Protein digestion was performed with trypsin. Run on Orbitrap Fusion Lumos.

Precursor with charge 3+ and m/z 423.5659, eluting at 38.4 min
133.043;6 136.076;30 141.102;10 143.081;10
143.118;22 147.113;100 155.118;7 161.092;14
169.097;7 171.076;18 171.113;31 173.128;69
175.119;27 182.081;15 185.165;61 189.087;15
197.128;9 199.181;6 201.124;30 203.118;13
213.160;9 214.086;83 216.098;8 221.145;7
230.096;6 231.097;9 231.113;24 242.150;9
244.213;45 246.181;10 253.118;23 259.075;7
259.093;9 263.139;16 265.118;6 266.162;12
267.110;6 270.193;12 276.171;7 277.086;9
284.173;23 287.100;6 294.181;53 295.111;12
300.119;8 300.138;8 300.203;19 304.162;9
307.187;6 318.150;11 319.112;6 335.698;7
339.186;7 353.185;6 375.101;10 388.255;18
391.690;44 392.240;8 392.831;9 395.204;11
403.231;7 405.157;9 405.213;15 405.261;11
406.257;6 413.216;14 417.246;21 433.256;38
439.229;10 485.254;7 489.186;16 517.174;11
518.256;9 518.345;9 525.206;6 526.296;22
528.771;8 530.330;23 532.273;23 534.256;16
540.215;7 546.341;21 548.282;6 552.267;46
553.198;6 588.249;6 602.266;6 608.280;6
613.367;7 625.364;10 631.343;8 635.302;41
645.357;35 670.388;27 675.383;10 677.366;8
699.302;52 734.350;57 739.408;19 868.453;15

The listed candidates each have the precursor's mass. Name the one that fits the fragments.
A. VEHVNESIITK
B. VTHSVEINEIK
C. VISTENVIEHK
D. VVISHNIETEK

C fits best. Tally of matched b and y ions: 1 for A, 2 for B, 10 for C and 1 for D.

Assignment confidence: 99%
Peak identities:
147.113  y1
185.165  a2
213.160  b2
266.162  y2-H2O
284.173  y2
395.204  y3-H2O
413.216  y3
485.254  y8²⁺
526.296  y4
528.771  y9²⁺
625.364  y5
739.408  y6
868.453  y7